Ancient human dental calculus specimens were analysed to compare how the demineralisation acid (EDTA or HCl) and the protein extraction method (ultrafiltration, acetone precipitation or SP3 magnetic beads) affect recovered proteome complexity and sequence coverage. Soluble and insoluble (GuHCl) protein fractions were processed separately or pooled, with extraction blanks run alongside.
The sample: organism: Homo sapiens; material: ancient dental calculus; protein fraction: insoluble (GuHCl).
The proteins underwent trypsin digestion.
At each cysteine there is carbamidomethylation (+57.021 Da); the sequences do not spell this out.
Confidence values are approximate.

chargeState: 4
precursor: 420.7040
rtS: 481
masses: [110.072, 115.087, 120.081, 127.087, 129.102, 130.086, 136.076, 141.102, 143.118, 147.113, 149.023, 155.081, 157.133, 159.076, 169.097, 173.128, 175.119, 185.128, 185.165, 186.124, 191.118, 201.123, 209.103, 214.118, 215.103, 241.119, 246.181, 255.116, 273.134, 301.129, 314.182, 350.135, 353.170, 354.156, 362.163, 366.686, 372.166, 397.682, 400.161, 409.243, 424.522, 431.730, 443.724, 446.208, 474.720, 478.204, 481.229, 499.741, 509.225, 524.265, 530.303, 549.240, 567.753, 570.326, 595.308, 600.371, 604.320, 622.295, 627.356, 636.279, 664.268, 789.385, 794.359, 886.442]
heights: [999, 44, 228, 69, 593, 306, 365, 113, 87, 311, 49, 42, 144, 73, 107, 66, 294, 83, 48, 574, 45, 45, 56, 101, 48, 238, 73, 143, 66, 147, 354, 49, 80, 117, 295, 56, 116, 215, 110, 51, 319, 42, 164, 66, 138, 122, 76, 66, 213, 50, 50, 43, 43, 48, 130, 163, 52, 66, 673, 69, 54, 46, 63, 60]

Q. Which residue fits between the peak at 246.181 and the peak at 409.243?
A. Spacing 163.062 -> tyrosine (Y), residue mass 163.063.

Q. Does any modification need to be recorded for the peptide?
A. No, none to report.

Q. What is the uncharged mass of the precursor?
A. The calculation (m/z − 1.00728) × 4 returns 1678.787 Da.

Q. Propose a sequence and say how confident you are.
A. HYAHVDAPGHADYVK
P(correct): 0.99
Next best: -

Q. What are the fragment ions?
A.
  110.072 immonium H
  127.087 int(PG-CO)
  129.102 y1-H2O
  130.086 y1-NH3
  136.076 immonium Y
  141.102 int(AP-CO)
  147.113 y1
  155.081 int(PG)
  169.097 int(AP)
  209.103 int(AH)
  215.103 int(VD)
  246.181 y2
  255.116 b4^2+
  273.134 a2
  301.129 b2
  350.135 int(ADY)
  354.156 b3-H2O
  362.163 b6^2+
  366.686 y6^2+
  372.166 b3
  397.682 b7^2+
  409.243 y3
  424.522 b12^3+
  443.724 y8^2+
  446.208 b8^2+
  474.720 b9^2+
  478.204 int(PGHAD)
  481.229 a4
  509.225 b4
  524.265 y4
  595.308 y5
  636.279 b12^2+
  789.385 y7
  794.359 b7
  886.442 y8

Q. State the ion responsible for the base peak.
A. The identity of the m/z 110.072 peak is immonium H: the immonium ion of histidine.

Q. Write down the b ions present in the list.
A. b2, b3, b4, b6, b7, b8, b9 and b12.

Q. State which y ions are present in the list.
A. y1, y2, y3, y4, y5, y6, y7 and y8.